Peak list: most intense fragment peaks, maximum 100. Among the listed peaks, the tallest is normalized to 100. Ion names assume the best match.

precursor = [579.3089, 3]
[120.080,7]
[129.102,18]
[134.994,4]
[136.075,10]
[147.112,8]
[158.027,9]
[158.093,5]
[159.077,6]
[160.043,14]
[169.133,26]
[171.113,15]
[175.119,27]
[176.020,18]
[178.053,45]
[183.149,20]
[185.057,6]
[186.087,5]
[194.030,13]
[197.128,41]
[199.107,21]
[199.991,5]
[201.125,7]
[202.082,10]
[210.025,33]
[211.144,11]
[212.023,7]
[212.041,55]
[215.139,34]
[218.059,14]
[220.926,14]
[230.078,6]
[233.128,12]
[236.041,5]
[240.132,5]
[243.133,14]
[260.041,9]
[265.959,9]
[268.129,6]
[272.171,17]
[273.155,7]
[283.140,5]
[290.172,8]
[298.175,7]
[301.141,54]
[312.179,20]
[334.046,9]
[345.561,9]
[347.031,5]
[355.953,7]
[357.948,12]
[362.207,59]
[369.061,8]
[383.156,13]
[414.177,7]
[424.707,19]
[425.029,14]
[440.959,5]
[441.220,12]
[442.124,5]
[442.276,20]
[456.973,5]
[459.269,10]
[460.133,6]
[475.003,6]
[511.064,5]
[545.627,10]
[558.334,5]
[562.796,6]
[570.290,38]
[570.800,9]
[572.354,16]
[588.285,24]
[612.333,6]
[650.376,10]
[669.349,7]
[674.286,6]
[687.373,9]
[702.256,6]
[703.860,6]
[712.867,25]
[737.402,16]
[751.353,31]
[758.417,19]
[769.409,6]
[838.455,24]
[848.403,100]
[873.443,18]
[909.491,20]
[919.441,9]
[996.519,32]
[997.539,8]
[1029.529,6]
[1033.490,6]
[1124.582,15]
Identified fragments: 175.119 y1 | 272.171 y2 | 442.276 y4 | 290.172 y5²⁺ | 650.376 y6 | 737.402 y7 | 838.455 y8 | 909.491 y9 | 996.519 y10 | 1124.582 y11 | 562.796 y11²⁺ | 669.349 y14²⁺ | 712.867 y15²⁺ | 769.409 y16²⁺ | 545.627 y17³⁺ | 199.107 b2 | 612.333 b7 | 158.093 y1-NH3 | 703.860 y15-H2O²⁺ | 171.113 a2 | 202.082 int. SGG | 298.175 int. PIS
Call: TPISGGVQSATSAHGLPR
Confidence in the match: almost certain, 99%
Theoretical neutral mass: 1734.9013 Da
Precursor mass error: +2.1 ppm
Matched intensity: 22%
Cleavages seen: 14 of 17
Neutral mass: 1734.905 Da

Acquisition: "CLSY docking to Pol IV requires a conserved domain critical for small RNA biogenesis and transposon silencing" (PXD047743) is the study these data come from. The sample was prepared from Arabidopsis thaliana. Experimental condition: material: flowers, immunoprecipitated. Protein digestion was performed with trypsin. Tandem mass spectra were obtained on Q Exactive.